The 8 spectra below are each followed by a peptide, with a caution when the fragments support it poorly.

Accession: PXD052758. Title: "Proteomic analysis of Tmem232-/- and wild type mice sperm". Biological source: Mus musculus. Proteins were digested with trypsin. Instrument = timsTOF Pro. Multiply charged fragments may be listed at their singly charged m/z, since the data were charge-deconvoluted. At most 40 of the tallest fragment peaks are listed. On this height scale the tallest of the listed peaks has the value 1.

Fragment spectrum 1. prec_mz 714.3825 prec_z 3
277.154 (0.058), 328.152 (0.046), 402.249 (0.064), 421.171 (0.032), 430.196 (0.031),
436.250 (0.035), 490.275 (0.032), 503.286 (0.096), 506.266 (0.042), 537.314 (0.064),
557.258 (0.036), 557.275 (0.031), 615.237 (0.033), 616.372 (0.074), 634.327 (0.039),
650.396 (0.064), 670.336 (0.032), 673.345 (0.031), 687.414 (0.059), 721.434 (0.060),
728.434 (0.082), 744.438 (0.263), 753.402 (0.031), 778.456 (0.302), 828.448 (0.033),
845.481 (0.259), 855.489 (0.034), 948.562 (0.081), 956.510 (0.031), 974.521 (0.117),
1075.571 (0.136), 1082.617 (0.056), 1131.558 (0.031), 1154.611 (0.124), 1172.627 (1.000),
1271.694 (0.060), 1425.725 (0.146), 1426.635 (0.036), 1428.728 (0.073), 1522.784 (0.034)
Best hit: TQIYLQSSSGQGIGAIGVHPK
ID confidence: 0.90
Residues the ladder does not order: T1-Q2, I3-Y4, Q6-Q11, G12-I13, G17-K21
Matched peaks: b4 = 506.27 | y5 = 537.31 | y6 = 650.40 | y7 = 721.43 | y8 = 778.46 | y10 = 948.56 | y19(2+) = 956.51 | y16 = 1522.78

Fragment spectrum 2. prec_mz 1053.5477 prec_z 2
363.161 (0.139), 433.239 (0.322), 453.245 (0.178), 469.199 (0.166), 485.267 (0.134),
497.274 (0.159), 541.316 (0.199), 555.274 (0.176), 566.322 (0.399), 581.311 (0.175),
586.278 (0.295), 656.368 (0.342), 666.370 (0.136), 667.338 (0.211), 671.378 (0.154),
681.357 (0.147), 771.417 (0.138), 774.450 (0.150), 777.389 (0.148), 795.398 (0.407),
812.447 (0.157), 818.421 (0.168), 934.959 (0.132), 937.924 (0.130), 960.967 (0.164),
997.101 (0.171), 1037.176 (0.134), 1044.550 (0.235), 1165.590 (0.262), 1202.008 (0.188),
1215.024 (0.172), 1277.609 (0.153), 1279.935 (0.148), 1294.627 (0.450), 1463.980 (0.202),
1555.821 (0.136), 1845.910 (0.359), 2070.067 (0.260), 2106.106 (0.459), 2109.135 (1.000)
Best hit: AQASEVLLEELQQSFSQAK
ID confidence: 0.90
Residues the ladder does not order: A1-V6, E10-Q12, S14-F15, S16-K19
Matched peaks: y4 = 433.24 | b5-H2O = 469.20 | b6 = 586.28 | y6 = 667.34 | b7-H2O = 681.36 | y7-H2O = 777.39 | y7 = 795.40 | b8 = 812.45 | y10 = 1165.59 | y11-NH3 = 1277.61 | y11 = 1294.63

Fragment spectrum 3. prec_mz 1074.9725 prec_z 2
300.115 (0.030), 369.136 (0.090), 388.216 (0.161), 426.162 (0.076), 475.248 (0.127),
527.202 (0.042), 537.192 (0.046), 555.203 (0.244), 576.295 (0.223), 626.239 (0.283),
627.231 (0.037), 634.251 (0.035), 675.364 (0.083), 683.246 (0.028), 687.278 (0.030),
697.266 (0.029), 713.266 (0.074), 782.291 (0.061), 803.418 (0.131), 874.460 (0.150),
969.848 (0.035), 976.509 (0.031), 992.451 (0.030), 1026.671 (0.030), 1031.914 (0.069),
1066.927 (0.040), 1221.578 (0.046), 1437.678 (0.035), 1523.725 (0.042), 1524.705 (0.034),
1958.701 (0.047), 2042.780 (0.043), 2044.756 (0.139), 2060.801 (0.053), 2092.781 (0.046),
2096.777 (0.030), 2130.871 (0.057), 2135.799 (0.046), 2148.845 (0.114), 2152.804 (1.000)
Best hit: [-17.0265]-QQEGEASSQDMTAQVTSPSGK
ID confidence: 0.99
Residues the ladder does not order: Q1-E3, S8-Q9, D10-T12, P18-K21
Matched peaks: b3 = 369.14 | y4 = 388.22 | b4 = 426.16 | y5 = 475.25 | b5-H2O = 537.19 | b5 = 555.20 | y6 = 576.30 | b6 = 626.24 | y7 = 675.36 | b7 = 713.27 | b8-H2O = 782.29 | y8 = 803.42 | y9 = 874.46 | y12 = 1221.58

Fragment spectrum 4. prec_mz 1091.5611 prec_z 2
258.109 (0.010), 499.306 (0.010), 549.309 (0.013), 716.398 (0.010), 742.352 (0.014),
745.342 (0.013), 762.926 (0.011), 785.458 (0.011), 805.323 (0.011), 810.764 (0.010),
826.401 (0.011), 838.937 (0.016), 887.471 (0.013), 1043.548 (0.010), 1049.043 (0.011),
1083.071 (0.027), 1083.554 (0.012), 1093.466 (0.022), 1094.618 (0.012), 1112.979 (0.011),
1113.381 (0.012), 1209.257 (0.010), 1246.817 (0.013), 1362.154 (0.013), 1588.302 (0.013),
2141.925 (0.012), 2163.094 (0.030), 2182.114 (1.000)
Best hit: EC[+57.0215]EQILHDVEVLSSLALAR
ID confidence: 0.60
Matched peaks: parent = 2182.11

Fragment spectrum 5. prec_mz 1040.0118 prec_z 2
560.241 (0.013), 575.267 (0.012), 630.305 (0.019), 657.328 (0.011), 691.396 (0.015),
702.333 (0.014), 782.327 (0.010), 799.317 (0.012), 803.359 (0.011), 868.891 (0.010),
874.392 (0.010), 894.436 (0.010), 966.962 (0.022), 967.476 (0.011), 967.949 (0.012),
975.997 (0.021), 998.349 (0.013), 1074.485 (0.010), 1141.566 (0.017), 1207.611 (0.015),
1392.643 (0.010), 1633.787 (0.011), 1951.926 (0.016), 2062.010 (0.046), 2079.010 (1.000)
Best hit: RGQTC[+57.0215]VVHYTGMLEDGKK
ID confidence: 0.90
Residues the ladder does not order: R1-V6, V7-H8, Y9-G11, M12-D15, G16-K17
Matched peaks: b11(2+) = 630.31 | b6 = 702.33 | b15(2+) = 874.39 | b17(2+) = 966.96 | y10 = 1141.57 | parent = 2079.01

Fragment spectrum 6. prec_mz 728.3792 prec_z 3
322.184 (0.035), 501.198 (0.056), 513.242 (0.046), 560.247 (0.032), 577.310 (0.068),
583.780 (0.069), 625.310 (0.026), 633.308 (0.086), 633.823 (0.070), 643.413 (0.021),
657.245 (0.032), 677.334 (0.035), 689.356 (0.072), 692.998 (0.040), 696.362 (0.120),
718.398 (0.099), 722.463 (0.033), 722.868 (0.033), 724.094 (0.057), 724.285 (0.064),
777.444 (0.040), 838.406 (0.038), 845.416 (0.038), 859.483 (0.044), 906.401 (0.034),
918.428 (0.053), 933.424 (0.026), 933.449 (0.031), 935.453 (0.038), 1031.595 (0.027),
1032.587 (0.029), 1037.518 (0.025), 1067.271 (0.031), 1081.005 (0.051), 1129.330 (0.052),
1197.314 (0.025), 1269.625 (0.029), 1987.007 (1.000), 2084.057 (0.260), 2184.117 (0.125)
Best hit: VPPASVFEGHMLLSGLEPFR
ID confidence: 0.90
Residues the ladder does not order: P3-M11, L13-S14, G15-P18, F19-R20
Matched peaks: y2 = 322.18 | b12(2+) = 633.31 | y6 = 718.40 | y9 = 1031.60 | y18 = 1987.01 | y19 = 2084.06

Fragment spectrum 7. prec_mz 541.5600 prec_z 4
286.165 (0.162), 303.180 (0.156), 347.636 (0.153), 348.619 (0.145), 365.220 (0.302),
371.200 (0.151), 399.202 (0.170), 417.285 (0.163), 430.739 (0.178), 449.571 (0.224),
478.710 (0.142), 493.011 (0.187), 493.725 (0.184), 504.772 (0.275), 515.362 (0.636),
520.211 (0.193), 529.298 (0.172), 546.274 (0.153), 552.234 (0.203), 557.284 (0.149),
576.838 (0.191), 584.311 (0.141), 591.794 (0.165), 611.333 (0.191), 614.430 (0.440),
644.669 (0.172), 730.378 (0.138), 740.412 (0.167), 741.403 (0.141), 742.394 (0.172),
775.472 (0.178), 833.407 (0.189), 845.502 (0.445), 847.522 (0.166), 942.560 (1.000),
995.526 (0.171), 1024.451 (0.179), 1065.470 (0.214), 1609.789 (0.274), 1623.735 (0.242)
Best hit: TLKVHSC[+57.0215]GKPIPAC[+57.0215]VVLKR
ID confidence: 0.60
Matched peaks: y4 = 515.36 | b10-NH3(2+) = 546.27 | y10(2+) = 576.84 | b11(2+) = 611.33 | y5 = 614.43 | y7 = 845.50 | y8 = 942.56

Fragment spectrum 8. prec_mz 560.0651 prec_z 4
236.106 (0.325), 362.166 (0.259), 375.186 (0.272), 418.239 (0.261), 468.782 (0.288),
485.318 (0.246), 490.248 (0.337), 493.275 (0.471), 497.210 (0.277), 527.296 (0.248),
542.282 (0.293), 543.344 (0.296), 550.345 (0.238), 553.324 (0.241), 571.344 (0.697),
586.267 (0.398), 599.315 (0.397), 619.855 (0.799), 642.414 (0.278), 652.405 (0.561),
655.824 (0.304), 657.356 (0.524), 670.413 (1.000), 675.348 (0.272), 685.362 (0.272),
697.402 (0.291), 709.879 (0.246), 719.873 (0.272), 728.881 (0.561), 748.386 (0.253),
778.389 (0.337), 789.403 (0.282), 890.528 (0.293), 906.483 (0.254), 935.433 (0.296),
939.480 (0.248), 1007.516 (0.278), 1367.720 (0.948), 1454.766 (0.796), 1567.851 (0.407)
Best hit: KLELSVLSESVHSLRPSDIK
ID confidence: 0.90
Residues the ladder does not order: K1-S5, S10-K20
Matched peaks: y5-NH3 = 542.28 | b5-H2O = 553.32 | b5 = 571.34 | y11(2+) = 619.86 | b6-H2O = 652.41 | b6 = 670.41 | y6-H2O = 697.40 | y12 = 1367.72 | y13 = 1454.77 | y14 = 1567.85